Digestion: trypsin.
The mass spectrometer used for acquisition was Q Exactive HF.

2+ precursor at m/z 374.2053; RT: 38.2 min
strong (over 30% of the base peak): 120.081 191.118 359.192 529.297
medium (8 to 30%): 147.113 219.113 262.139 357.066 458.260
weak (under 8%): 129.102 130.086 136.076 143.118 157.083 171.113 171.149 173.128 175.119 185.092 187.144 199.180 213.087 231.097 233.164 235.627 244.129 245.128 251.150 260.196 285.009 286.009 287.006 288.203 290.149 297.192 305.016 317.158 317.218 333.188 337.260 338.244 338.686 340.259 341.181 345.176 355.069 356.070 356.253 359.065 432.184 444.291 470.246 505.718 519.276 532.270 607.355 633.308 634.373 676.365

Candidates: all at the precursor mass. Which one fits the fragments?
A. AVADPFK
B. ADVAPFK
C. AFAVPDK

C; AFAVPDK. Looking at matched b and y ions, we get 4 for A, 3 for B and 9 for C.

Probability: 99%
Peak labels:
y3: 359.192
imm. F: 120.081
a2: 191.118
y5: 529.297
b2: 219.113
y4: 458.260
y1: 147.113
y2: 262.139
internal PD: 213.087
y3-H2O: 341.181
b3: 290.149
y1-H2O: 129.102
y6: 676.365
y1-NH3: 130.086
internal AV-CO: 143.118
y6^2: 338.686
internal PD-CO: 185.092
y2-H2O: 244.129
internal AV: 171.113